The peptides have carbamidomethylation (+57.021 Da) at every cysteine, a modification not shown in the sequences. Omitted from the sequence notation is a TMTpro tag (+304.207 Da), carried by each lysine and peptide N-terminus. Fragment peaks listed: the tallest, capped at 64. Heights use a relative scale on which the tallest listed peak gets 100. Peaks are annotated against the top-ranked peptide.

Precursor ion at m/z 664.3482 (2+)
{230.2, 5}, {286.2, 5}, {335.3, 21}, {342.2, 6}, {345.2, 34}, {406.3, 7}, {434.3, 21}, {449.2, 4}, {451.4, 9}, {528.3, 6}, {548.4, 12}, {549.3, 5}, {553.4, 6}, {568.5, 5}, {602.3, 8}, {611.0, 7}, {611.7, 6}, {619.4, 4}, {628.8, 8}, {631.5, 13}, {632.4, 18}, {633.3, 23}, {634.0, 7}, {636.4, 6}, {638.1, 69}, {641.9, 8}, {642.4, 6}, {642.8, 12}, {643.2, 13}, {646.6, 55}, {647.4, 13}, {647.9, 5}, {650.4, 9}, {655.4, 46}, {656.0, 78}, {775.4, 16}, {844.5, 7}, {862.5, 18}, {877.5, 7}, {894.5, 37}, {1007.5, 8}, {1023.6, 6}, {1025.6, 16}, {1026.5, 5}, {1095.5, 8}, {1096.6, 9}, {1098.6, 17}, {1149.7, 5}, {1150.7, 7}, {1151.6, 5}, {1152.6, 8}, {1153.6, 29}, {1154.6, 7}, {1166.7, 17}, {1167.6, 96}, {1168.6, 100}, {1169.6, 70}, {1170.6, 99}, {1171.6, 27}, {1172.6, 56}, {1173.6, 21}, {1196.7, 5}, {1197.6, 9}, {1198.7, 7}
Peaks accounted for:
y2-NH3	286.2
a1	406.3
b1	434.3
y3-NH3	449.2
b2	548.4
b2+i	549.3
y4	553.4
a3	633.3
precursor-H2O²⁺	655.4
b4	775.4
b5-H2O	844.5
b5	862.5
y7-NH3	877.5
y7	894.5
b6-H2O	1007.5
b6	1025.6
b6+i	1026.5
b7	1153.6
b7+i	1154.6
Candidates, best first: {"ENLNSYQR": 0.99}
Mods: only the fixed ones | Calculated mass: 1326.6853 Da | Error: -2.6 ppm | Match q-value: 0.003 | Protein match: Pre-mRNA-splicing factor CWC22 homolog (CWC22, Q9HCG8) | Protein positions: 18-25 | Species: Homo sapiens | Observed mass: 1326.682 Da | Order not shown by the fragments: L3-N4

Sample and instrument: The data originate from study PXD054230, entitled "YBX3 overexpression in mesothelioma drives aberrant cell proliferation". Taxonomy: Homo sapiens. The sample: material: cultured cells; extract: OOPS interface (RNA-bound proteins); mixed conditions: mesothelioma patient-derived cell lines 7T, 8T, 13T and healthy primary control cells. Proteins were cut into peptides with trypsin. MS/MS on Orbitrap Fusion Lumos, fragmentation by CID. Fragment tolerance: 0.5 m/z.